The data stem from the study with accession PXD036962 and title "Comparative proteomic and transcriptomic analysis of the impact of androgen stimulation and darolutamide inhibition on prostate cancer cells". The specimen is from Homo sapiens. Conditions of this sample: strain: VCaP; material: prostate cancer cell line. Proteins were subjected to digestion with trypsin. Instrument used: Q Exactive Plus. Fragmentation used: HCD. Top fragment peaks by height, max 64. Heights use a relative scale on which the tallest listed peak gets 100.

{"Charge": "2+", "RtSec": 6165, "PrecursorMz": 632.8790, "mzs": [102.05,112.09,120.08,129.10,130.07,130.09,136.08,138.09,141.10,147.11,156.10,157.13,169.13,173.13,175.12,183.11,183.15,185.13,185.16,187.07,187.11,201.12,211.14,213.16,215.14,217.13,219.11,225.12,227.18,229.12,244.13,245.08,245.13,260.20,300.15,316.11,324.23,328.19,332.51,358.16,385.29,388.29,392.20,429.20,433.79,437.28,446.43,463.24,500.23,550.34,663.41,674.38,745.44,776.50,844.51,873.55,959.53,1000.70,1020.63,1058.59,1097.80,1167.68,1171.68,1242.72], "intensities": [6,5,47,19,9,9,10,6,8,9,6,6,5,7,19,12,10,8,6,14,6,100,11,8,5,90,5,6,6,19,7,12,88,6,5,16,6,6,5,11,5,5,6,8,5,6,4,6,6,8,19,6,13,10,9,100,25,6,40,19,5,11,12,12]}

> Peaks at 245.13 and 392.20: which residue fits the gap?
gap=147.07; residue=phenylalanine (F); residue mass=147.07

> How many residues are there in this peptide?
Residues: 10.

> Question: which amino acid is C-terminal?
That is arginine (R).

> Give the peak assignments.
112.09: imm. R-NH3; 120.08: imm. F; 136.08: imm. Y; 175.12: y1; 183.15: int PI-CO; 185.16: int VI-CO; 211.14: int PI; 213.16: int VI; 217.13: a2; 227.18: int IL; 245.13: b2; 324.23: int PIL; 392.20: b3; 437.28: y7++; 550.34: y4; 663.41: y5; 776.50: y6; 873.55: y7; 959.53: b8-H2O; 1020.63: y8; 1167.68: y9

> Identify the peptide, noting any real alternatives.
PFFPILYVIR
Match confidence: 0.99

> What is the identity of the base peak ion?
Peak m/z 873.55 -> y7: the last 7 residues (PILYVIR), charge 1+.

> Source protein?
Protein transport protein Sec24A (SEC24A, O95486), residues 1047 to 1056.